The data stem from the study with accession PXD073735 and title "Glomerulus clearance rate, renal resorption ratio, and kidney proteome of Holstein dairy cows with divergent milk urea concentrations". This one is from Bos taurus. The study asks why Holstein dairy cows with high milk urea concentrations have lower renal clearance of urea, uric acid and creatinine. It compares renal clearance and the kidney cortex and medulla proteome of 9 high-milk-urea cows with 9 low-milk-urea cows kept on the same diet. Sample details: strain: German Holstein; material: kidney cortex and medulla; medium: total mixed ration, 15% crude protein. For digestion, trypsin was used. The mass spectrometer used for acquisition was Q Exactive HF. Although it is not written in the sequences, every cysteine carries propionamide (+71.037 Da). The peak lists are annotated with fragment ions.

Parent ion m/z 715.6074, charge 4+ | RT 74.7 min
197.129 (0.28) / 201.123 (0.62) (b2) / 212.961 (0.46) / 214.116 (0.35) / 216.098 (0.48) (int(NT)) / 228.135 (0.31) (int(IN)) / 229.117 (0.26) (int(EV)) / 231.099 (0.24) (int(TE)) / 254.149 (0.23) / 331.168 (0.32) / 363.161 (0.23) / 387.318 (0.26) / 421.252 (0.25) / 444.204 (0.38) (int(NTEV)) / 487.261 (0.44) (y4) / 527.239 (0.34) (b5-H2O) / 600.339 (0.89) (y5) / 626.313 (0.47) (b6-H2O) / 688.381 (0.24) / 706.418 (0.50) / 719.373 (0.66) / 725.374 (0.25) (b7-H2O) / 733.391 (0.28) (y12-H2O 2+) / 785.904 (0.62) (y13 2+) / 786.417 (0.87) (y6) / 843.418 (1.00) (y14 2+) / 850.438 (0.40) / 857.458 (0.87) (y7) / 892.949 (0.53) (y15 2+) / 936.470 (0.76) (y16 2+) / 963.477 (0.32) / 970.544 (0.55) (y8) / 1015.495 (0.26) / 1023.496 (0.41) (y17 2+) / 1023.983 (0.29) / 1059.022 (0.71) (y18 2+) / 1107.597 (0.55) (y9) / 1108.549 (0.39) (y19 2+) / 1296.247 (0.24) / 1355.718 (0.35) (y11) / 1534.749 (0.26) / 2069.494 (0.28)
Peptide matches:
1) SINTEVVACSVDSQFTHLAWINTPR (confidence 99%)
Monoisotopic mass: 2858.4021 Da
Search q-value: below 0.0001
Observed mass: 2858.400 Da
Residues the ladder does not order: S1-I2, N3-V6, S13-Q14, F15-T16, N22-R25